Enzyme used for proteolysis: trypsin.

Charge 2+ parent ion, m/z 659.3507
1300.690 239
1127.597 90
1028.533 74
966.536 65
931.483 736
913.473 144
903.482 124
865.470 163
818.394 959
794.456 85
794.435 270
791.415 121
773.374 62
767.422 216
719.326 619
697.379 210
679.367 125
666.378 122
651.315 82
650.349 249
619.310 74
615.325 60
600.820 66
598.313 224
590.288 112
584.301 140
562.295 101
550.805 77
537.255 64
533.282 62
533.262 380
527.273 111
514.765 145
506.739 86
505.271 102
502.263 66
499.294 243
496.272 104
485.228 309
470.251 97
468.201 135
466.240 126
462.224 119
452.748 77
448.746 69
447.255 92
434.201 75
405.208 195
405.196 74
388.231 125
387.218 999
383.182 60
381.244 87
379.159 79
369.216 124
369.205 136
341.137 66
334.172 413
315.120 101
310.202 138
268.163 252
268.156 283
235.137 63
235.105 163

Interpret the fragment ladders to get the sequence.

The neutral mass of the precursor (m/z 659.3507, 2+) is 1316.687 Da.

Take a proton (1.007) as the start and read the b series from the N-terminus:
b2 235.105: +234.098 = possibly A + Y, or F + S, or H + P
b3 334.172: +99.067 = V
b4 405.208: +71.036 = A
b5 533.262: +128.054 = Q
b6 590.288: +57.026 = G
b7 719.326: +129.038 = E
b8 818.394: +99.068 = V
b9 931.483: +113.089 = L/I
b10 1028.533: +97.050 = P
b11 1127.597: +99.064 = V
Last b -> MH+ - H2O (whole peptide): 172.09 = possibly A + T

Combined: <234.098>VAQGEVLPV<172.09>. These steps give only the mass of each gap. Read L as L or I.

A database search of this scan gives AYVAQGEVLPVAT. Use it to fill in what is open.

- AY: calculated 234.100, observed 234.098
- AT: calculated 172.085, observed 172.09
Total: 1316.698 Da calculated, 1316.687 Da from the precursor.

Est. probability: 99%
Peak identities:
* 387.22 = y4
* 818.39 = b8
* 931.48 = b9
* 719.33 = b7
* 334.17 = b3
* 533.26 = b5
* 268.16 = int(PVA)
* 650.35 = precursor-H2O++
* 767.42 = y8-H2O
* 405.21 = b4
* 235.11 = b2
* 913.47 = b9-H2O
* 369.21 = y4-H2O
* 903.48 = a9
* 590.29 = b6
* 505.27 = a5
* 562.30 = a6
* 1127.60 = b11
* 381.24 = int(LPVA)
* 1028.53 = b10